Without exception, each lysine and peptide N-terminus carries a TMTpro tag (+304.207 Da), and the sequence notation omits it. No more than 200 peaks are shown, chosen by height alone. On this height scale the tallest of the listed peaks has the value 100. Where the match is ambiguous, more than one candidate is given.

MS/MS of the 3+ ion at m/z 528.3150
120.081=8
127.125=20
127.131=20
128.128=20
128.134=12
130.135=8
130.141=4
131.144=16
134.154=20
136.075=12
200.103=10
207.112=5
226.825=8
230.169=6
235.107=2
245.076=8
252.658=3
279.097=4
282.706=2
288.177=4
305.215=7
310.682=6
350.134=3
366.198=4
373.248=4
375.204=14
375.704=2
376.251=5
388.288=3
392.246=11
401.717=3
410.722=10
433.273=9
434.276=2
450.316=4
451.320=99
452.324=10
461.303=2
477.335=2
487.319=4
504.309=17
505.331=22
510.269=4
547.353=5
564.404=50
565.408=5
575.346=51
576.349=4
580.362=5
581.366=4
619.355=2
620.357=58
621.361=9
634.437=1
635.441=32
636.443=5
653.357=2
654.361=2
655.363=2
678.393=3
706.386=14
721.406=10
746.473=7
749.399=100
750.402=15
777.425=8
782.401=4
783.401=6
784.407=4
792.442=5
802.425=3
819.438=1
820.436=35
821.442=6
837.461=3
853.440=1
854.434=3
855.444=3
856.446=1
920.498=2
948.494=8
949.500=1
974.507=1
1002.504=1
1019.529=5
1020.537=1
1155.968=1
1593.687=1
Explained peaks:
y(1) +K: 451.320
y(2) +I: 564.404
y(2)^2: 282.706
y(3) +A: 635.441
b(1) +S: 392.246
b(2) +L: 505.331
b(3) +D: 620.357
b(4) +E: 749.399
b(5) +A: 820.436
b(6) +Q: 948.494
b(7) +A: 1019.529
y(4)-NH3: 746.473
b(2)-H2O: 487.319
b(5)-H2O: 802.425
b(7)-NH3: 1002.504
a(2): 477.335
a(4): 721.406
a(5): 792.442
a(6): 920.498
int AQ: 200.103
int DE: 245.076
tag ion: 305.215
reporter: 127.125
reporter: 127.131
reporter: 128.128
reporter: 128.134
reporter: 130.135
reporter: 130.141
reporter: 131.144
reporter: 134.154
y(1)+i: 452.324
y(2)+i: 565.408
b(3)+i: 621.361
y(3)+i: 636.443
b(4)+i: 750.402
b(5)+i: 821.442
b(6)+i: 949.500
b(7)+i: 1020.537
Proposed peptide: SLDEAQAIK
Confidence in the match: almost certain
Not ruled out: nothing close
Elemental formula: C57[13C]14H121N13[15N]4O22 | Precursor error: +0.5 ppm | Matched intensity: 70% | Bond coverage: 8 of 8 | Measured neutral mass: 1581.923 Da | Residues the ladder does not order: none

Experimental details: Protease used: trypsin. These spectra were measured on Orbitrap Fusion Lumos.